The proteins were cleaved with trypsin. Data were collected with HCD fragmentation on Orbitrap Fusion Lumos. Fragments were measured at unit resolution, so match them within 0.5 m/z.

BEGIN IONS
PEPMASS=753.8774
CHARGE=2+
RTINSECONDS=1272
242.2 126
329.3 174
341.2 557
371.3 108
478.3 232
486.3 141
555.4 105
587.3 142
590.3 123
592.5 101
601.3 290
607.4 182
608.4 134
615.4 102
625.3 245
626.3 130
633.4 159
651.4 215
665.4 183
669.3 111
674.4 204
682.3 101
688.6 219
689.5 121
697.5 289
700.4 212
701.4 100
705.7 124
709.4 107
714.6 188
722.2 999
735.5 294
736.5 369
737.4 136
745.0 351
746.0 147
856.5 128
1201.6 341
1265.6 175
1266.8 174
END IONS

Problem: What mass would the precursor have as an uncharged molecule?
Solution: Result 1505.740 Da; calc: (m/z − 1.00728) × 2.

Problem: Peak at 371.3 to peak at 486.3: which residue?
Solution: Measured gap 115.0 versus residue mass 115.0: a match to aspartate (D).

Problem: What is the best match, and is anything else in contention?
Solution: LKEDEQIKDNM[Oxidation]K, high

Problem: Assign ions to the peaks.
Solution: 745.0 precursor-H2O 2+, 697.5 y11 2+, 651.4 y5, 607.4 b10 2+, 1265.6 y10, 633.4 y10 2+ or y5-H2O, 587.3 a5, 486.3 b4, 856.5 b7, 242.2 b2, 371.3 b3, 615.4 b5

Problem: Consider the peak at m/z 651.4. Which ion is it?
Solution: The peak at m/z 651.4 is y5: the last 5 residues (KDNMK), charge 1+.

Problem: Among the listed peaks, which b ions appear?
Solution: b2, b3, b4, b5, b7 and b10.